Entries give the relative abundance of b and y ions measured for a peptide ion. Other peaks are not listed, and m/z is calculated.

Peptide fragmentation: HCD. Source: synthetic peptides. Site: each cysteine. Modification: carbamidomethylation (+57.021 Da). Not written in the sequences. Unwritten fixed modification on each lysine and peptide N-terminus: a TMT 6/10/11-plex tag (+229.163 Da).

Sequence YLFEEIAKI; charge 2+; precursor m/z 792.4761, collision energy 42
393.234=100 <b1+>
489.360=30 <y2+>
506.318=53 <b2+>
560.397=36 <y3+>
653.386=30 <b3+>
673.481=18 <y4+>
782.429=40 <b4+>
802.524=13 <y5+>
911.471=63 <b5+>
931.566=11 <y6+>
1024.555=21 <b6+>
1078.635=11 <y7+>
1095.592=12 <b7+>
1191.719=6 <y8+>

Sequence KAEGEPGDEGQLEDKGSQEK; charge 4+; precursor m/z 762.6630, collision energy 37
294.218=8 <b1++>
329.736=7 <b2++>
376.276=23 <y1+>
394.258=31 <b3++>
422.768=14 <b4++>
487.290=100 <b5++>
505.318=12 <y2+>
535.816=15 <b6++>
564.327=9 <b7++>
567.848=92 <y6++>
587.428=9 <b1+>
621.840=82 <b8++>
625.361=26 <y7++>
633.377=9 <y3+>
658.465=4 <b2+>
686.361=26 <b9++>
689.883=26 <y8++>
692.360=30 <y15+++>
714.872=15 <b10++>
720.409=11 <y4+>
746.425=30 <y9++>
757.741=8 <b15+++>
776.748=4 <b16+++>
777.430=30 <y5+>
778.901=35 <b11++>
787.508=8 <b3+>
805.758=3 <b17+++>
810.454=7 <y10++>
835.443=11 <b12++>
838.965=35 <y11++>
844.529=7 <b4+>
848.445=4 <b18+++>
891.459=7 <b19+++>
899.965=9 <b13++>
903.486=38 <y12++>
957.478=24 <b14++>
960.999=11 <y13++>
973.572=47 <b5+>
989.510=19 <y14++>
1038.036=62 <y15++>
1102.558=1 <y16++>
1127.646=3 <b7+>
1131.068=11 <y17++>
1134.688=7 <y6+>
1136.107=1 <b15++>
1195.590=3 <y18++>
1208.134=1 <b17++>
1231.108=4 <y19++>
1242.673=8 <b8+>
1249.715=3 <y7+>
1336.685=3 <b19++>
1371.716=3 <b9+>
1378.758=3 <y8+>
1428.737=3 <b10+>
1556.796=1 <b11+>
1913.949=1 <b14+>

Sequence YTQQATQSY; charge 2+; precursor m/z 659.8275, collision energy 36
182.081=40 <y1+>
269.113=22 <y2+>
393.234=27 <b1+>
494.281=42 <b2+>
622.340=94 <b3+>
750.398=100 <b4+>
821.435=65 <b5+>
922.483=28 <b6+>
1050.542=9 <b7+>

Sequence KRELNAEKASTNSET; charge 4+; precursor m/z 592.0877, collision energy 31
120.066=30 <y1+>
249.108=3 <y2+>
336.140=2 <y3+>
433.931=2 <b7+++>
436.790=1 <b3++>
550.353=1 <b5++>
553.017=10 <b8+++>
576.696=15 <b9+++>
585.872=1 <b6++>
605.707=17 <b10+++>
639.389=27 <b11+++>
650.393=2 <b7++>
677.404=83 <b12+++>
706.414=72 <b13+++>
749.428=100 <b14+++>

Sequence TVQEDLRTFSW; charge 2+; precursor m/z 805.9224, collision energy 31
205.097=3 <y1+>
292.129=6 <y2+>
331.218=8 <b1+>
430.286=7 <b2+>
536.303=7 <b7++>
558.345=5 <b3+>
586.827=3 <b8++>
660.361=6 <b9++>
687.387=8 <b4+>
696.346=3 <y5+>
703.878=8 <b10++>
802.414=100 <b5+>
809.430=97 <y6+>
915.498=5 <b6+>
924.457=5 <y7+>
1053.500=4 <y8+>
1071.600=1 <b7+>
1181.559=8 <y9+>
1280.627=12 <y10+>

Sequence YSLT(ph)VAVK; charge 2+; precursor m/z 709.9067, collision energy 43
376.276=100 <y1+>
393.234=63 <b1+>
475.344=42 <y2+>
480.266=66 <b2+>
546.381=51 <y3+>
593.350=24 <b3+>
645.450=26 <y4+>

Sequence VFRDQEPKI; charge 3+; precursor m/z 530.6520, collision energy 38
132.102=3 <y1+>
293.710=14 <y3++>
316.708=10 <b3++>
329.239=14 <b1+>
374.221=40 <b4++>
438.250=8 <b5++>
476.307=15 <b2+>
489.360=16 <y2+>
502.772=42 <b6++>
551.298=3 <b7++>
586.413=100 <y3+>
631.359=10 <y8++>
715.455=9 <y4+>
747.435=14 <b4+>
843.514=8 <y5+>
958.541=4 <y6+>
1004.536=7 <b6+>

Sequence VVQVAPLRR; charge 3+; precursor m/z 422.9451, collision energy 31
175.119=34 <y1+>
271.182=27 <y4++>
306.701=12 <y5++>
329.239=13 <b1+>
331.220=1 <y2+>
356.235=3 <y6++>
420.264=4 <y7++>
428.307=33 <b2+>
444.304=3 <y3+>
469.798=10 <y8++>
541.357=49 <y4+>
546.858=12 <b8++>
556.366=100 <b3+>
612.394=12 <y5+>
655.434=34 <b4+>
711.462=4 <y6+>
726.471=10 <b5+>
839.521=1 <y7+>
936.608=1 <b7+>

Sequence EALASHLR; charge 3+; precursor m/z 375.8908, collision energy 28
175.119=21 <y1+>
213.135=25 <y3++>
256.651=15 <y4++>
288.203=26 <y2+>
292.169=6 <y5++>
359.213=33 <b1+>
425.262=25 <y3+>
430.250=100 <b2+>
512.294=45 <y4+>
543.334=56 <b3+>
583.331=33 <y5+>
614.371=19 <b4+>
696.415=2 <y6+>
701.403=7 <b5+>
767.452=2 <y7+>

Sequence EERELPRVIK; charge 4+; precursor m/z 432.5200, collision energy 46
322.682=49 <b3++>
359.213=53 <b1+>
372.768=4 <y4++>
376.276=100 <y1+>
380.551=9 <b7+++>
387.203=64 <b4++>
413.573=4 <b8+++>
421.295=30 <y5++>
443.745=27 <b5++>
456.956=3 <y9+++>
477.837=7 <y6++>
488.255=32 <b2+>
489.360=51 <y2+>
492.272=10 <b6++>
542.358=6 <y7++>
570.322=3 <b7++>
588.428=23 <y3+>
773.399=3 <b4+>
983.536=5 <b6+>